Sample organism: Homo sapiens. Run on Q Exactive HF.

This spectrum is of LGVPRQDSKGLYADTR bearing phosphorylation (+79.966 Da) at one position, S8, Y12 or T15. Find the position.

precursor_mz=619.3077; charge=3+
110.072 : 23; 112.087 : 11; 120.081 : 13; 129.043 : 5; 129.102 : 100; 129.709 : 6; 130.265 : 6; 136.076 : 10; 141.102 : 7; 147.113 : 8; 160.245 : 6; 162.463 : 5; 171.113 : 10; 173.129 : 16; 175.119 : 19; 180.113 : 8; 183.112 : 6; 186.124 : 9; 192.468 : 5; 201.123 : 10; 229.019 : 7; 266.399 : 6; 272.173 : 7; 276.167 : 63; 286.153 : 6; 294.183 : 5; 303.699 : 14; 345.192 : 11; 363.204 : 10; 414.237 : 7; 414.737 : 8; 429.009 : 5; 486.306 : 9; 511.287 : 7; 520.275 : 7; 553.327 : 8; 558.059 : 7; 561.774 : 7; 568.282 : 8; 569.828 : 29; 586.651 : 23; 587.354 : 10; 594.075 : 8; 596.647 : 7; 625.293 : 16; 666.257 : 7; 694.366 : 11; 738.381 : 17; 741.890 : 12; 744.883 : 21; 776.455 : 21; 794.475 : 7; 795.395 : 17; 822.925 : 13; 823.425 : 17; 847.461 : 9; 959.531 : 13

LGVPRQDS(ph)KGLYADTR, modified at S8. Checked against y5 at 625.293, y6 at 738.381 and y7 at 795.395: S8 fits, no fit for Y12. The assignment to S8 agrees with y2 at 276.167, y6 at 738.381 and y7 at 795.395, while the assignment to T15 does not.

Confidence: 99%
Peaks accounted for: {"276.167": "y2", "586.651": "parent-H3PO4+++", "744.883": "y13-H3PO4++", "175.119": "y1", "738.381": "y6", "795.395": "y7", "823.425": "y15-H3PO4++ iso1", "625.293": "y5", "822.925": "y15-H3PO4++", "741.890": "b14-H3PO4++", "112.087": "R-NH3 immonium", "136.076": "Y immonium", "171.113": "b2"}